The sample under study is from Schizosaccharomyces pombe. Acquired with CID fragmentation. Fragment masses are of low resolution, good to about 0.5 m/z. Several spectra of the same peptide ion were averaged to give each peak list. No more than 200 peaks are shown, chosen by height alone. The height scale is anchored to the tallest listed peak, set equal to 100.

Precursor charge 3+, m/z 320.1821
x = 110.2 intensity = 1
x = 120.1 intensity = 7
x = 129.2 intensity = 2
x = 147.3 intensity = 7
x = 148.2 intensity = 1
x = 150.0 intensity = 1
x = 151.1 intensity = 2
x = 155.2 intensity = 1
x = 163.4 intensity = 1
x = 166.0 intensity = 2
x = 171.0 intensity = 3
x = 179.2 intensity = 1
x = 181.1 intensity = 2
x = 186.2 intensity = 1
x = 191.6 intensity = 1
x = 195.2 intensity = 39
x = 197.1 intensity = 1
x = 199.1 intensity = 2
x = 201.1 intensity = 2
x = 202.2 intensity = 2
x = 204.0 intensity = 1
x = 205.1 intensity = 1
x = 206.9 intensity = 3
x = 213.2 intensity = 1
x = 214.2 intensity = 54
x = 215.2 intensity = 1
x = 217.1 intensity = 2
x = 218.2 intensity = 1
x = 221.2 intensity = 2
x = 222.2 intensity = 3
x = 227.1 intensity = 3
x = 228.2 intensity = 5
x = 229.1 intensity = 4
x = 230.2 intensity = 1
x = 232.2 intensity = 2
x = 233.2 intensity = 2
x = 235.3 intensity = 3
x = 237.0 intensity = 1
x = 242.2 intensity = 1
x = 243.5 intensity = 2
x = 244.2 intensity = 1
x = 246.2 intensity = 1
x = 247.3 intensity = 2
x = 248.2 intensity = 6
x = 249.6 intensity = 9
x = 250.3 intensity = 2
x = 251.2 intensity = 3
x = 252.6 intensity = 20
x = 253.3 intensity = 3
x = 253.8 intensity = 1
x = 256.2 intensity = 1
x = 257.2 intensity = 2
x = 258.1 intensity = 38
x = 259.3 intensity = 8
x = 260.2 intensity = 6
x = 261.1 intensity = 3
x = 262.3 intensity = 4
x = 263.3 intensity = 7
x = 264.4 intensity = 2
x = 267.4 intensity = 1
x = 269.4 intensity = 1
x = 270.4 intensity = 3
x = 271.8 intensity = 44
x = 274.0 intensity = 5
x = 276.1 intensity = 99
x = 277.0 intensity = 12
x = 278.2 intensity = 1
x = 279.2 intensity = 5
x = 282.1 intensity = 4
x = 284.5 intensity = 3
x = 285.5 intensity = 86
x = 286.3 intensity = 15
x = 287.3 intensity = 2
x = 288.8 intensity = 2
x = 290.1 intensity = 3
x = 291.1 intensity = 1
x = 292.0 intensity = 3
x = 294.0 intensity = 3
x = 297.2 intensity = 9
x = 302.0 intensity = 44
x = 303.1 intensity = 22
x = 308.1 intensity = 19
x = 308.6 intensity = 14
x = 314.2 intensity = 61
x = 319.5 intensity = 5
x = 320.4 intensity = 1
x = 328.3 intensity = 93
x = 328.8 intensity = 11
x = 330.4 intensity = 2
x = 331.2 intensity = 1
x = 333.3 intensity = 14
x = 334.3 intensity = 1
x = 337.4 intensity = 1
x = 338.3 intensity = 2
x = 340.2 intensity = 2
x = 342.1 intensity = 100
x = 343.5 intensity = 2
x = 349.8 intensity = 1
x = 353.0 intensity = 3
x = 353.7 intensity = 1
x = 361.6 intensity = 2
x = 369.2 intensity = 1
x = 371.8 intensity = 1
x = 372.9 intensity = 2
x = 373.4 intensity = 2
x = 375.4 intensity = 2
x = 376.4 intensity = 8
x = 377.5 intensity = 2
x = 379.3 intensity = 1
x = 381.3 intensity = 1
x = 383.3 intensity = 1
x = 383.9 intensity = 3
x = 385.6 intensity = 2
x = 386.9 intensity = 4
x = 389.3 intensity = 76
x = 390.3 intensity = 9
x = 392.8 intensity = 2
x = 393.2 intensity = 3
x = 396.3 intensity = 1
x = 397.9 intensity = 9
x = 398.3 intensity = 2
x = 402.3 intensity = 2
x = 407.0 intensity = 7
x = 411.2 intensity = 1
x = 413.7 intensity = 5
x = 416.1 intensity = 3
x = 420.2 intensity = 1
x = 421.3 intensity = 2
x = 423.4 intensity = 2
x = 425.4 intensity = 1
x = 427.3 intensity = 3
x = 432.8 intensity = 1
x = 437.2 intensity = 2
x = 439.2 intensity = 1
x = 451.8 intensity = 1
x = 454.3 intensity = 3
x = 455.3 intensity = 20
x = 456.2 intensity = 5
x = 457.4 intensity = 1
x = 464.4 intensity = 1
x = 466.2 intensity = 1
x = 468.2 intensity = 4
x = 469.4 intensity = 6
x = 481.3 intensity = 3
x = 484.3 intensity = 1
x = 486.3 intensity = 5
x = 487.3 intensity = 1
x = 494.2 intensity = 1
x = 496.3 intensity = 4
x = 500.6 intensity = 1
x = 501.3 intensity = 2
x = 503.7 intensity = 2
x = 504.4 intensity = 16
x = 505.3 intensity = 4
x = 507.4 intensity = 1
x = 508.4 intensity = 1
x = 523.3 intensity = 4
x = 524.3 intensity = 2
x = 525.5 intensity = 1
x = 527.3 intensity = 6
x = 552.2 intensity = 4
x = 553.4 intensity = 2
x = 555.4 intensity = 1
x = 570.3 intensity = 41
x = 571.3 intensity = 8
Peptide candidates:
1. RNLADLEK (fairly high)
Formula: C40H71N13O14 | Share of listed intensity explained: 47% | Organism: Schizosaccharomyces pombe | Residues whose order the peaks leave open: R1-A4, E7-K8
Labelled peaks:
342.1  b6++
276.1  y2+
285.5  b5++
389.3  y3+
314.2  parent-H2O+++
570.3  b5+
195.2  y3++
252.6  y4++
455.3  b4+
504.4  y4+
333.3  b6-H2O++
397.9  b7-H2O++
390.3  y3+ iso1
571.3  b5+ iso1
456.2  b4+ iso1
505.3  y4+ iso1